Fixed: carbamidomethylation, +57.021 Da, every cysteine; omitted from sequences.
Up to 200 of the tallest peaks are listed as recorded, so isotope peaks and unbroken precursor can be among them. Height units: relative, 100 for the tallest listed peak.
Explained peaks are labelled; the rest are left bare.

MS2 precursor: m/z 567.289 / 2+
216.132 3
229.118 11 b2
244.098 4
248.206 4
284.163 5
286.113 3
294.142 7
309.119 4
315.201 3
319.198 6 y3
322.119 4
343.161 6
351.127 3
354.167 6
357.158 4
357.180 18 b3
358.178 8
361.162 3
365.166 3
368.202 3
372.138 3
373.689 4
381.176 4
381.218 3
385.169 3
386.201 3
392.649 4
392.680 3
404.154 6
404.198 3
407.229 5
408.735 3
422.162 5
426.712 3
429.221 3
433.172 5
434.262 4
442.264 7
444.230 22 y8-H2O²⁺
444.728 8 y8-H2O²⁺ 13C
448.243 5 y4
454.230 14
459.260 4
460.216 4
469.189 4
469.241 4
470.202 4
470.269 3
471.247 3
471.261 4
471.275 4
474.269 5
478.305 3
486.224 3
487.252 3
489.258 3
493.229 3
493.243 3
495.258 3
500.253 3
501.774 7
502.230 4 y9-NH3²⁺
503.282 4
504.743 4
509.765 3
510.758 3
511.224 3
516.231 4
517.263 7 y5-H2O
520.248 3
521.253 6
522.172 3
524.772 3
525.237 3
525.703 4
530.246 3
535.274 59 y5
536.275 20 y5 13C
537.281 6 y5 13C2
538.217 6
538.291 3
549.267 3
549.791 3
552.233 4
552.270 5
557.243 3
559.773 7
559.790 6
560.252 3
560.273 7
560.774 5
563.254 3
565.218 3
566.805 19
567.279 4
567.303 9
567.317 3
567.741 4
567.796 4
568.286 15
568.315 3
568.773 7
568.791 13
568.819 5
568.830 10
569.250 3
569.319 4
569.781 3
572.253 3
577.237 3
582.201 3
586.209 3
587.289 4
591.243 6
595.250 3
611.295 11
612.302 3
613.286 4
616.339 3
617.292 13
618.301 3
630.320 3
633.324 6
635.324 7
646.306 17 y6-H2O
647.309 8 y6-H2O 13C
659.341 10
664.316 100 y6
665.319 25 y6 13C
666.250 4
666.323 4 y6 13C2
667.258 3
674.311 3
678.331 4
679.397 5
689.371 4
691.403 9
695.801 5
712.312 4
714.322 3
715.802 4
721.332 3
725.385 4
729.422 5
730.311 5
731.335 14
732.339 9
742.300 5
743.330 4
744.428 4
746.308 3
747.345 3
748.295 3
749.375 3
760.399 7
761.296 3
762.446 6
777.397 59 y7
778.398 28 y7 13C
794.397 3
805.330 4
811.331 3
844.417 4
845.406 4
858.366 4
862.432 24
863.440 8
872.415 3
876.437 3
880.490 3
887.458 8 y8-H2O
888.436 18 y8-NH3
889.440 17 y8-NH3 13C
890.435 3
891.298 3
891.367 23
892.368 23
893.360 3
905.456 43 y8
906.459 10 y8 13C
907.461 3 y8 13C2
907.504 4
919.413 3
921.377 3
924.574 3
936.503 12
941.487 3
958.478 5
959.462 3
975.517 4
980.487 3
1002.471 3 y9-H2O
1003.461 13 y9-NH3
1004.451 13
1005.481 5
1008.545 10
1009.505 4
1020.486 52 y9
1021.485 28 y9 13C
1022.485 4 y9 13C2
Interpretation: LDQLESEATK (prob. 0.99)
Formula: C47H80N12O20
Monoisotopic mass: 1132.5612 Da
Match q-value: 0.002
Precursor neutral mass: 1132.563 Da

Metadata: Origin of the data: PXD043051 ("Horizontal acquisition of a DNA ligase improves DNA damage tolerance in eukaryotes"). Species: Adineta vaga. Sample details: material: whole animal soluble protein extract. Digested with trypsin. The peptides were measured on timsTOF Pro.